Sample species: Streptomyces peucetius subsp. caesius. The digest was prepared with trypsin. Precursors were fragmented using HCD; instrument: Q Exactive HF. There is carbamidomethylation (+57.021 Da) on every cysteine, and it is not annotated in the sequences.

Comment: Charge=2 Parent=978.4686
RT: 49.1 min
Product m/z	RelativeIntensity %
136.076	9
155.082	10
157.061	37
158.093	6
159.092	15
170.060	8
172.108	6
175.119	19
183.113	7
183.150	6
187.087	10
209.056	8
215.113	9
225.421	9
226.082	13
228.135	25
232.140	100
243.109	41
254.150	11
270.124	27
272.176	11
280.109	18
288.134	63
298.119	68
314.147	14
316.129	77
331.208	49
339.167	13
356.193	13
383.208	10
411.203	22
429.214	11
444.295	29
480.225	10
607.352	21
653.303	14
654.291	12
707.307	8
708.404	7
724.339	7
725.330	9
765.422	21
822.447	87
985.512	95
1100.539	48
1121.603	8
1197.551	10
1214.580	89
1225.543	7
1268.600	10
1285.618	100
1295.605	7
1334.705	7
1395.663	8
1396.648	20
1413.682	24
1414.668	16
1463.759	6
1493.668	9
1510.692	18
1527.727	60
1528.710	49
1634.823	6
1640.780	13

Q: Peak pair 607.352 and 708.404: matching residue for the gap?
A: The gap equals 101.052 and corresponds to threonine (T), which has a residue mass of 101.048.

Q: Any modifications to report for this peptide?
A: Negative.

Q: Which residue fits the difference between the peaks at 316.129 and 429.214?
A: Delta = 113.085; match: leucine or isoleucine (L/I) (residue mass 113.084).

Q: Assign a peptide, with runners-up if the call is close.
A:
#1 EWINQANDYGGTYLVGR [99%]

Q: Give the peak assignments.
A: 136.076 = imm Y, 158.093 = y1-NH3, 159.092 = imm W, 175.119 = y1, 215.113 = y2-NH3, 228.135 = IN internal, 232.140 = y2, 243.109 = NQ internal, 288.134 = a2, 298.119 = b2-H2O, 314.147 = NQA internal, 316.129 = b2, 331.208 = y3, 356.193 = INQ internal, 411.203 = b3-H2O, 429.214 = b3, 444.295 = y4, 607.352 = y5, 653.303 = b5-H2O, 654.291 = b5-NH3, 708.404 = y6, 724.339 = b6-H2O, 725.330 = b6-NH3, 765.422 = y7, 822.447 = y8, 985.512 = y9, 1100.539 = y10, 1197.551 = y11-NH3, 1214.580 = y11, 1268.600 = y12-NH3, 1285.618 = y12, 1395.663 = y13-H2O, 1396.648 = y13-NH3, 1413.682 = y13, 1510.692 = y14-NH3, 1527.727 = y14

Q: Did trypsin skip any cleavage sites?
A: Zero missed sites.